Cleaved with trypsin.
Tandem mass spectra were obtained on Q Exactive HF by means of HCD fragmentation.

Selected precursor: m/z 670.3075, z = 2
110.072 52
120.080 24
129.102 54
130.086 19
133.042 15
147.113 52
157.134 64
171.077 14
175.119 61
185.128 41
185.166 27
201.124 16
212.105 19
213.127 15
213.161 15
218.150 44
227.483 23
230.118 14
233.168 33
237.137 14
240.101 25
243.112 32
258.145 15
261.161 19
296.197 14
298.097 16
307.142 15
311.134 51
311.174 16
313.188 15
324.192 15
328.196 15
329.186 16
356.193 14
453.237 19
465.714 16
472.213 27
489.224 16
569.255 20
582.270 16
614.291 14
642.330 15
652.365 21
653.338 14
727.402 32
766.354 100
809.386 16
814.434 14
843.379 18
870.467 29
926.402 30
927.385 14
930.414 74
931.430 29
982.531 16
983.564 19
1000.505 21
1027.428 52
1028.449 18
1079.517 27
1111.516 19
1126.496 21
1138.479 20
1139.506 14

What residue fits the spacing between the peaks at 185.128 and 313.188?
Delta = 128.060; match: glutamine (Q) (residue mass 128.059).

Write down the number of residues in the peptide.
The peptide has 11 residues.

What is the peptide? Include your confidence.
ALQTC(cam)PSC(cam)FQK (confidence 85%); alternatively (pyro)-QQAVSEEIHC(cam)R (confidence 10%)
Different peptides fit this precursor.

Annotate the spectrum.
120.080 (imm. F) | 129.102 (y1-H2O) | 130.086 (y1-NH3) | 133.042 (imm. C(cam)) | 147.113 (y1) | 157.134 (a2) | 185.128 (b2) | 258.145 (y2-NH3) | 313.188 (b3) | 569.255 (y9-H2O^2) | 582.270 (y4) | 766.354 (y6) | 926.402 (y7) | 1027.428 (y8) | 1138.479 (y9-NH3)

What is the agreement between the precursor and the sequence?
A theoretical m/z of 670.3103 puts the error at -4.2 ppm.